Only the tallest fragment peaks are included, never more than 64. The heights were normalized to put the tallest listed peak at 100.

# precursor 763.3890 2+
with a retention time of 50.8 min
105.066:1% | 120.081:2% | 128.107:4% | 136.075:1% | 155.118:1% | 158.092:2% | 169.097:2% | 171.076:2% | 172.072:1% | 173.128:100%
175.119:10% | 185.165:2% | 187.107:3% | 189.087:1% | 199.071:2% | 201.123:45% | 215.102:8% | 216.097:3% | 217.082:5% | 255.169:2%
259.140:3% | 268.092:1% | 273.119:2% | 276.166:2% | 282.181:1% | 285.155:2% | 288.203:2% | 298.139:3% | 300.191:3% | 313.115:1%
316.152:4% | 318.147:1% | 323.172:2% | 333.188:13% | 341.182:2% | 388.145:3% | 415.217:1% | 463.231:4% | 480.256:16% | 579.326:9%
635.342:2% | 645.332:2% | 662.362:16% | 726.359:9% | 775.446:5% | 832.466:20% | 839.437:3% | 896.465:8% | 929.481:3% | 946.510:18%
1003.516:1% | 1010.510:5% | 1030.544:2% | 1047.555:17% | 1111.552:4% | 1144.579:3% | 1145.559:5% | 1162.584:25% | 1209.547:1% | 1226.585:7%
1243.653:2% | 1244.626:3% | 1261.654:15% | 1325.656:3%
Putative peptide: SIVDTNGIM[Oxidation]VFGTR, 99%
Elemental formula: C65H108N18O22S | Theoretical neutral mass: 1524.7606 Da | Cleavages seen: 12 of 13 | Precursor neutral mass: 1524.763 Da
What each peak is:
mz,ion
175.119,y1+
276.166,y2+
333.188,y3+
480.256,y4+
579.326,y5+
726.359,y6+
839.437,y7+
896.465,y8+
1010.510,y9+
1111.552,y10+
1226.585,y11+
1325.656,y12+
201.123,b2+
300.191,b3+
415.217,b4+
158.092,y1-NH3+
259.140,y2-NH3+
463.231,y4-NH3+
662.362,y6-CH4SO+
775.446,y7-CH4SO+
832.466,y8-CH4SO+
946.510,y9-CH4SO+
1047.555,y10-CH4SO+
1162.584,y11-CH4SO+
1209.547,y11-NH3+
1261.654,y12-CH4SO+
282.181,b3-H2O+
173.128,a2+
172.072,int. NG
187.107,int. VD-CO
189.087,int. DT-CO
199.071,int. DT-H2O
215.102,int. VD
216.097,int. TN
217.082,int. DT
273.119,int. TNG
285.155,int. NGI
298.139,int. VDT-H2O
316.152,int. VDT
318.147,int. GIM[Oxidation]
388.145,int. DTNG
120.081,imm(F)

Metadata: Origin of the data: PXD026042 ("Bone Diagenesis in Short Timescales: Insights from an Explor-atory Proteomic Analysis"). The sample comes from Rattus rattus. Recorded for this sample: material: limb bone; extract: acid-insoluble guanidine hydrochloride extract. Protease used: trypsin. Data acquired on Q Exactive HF.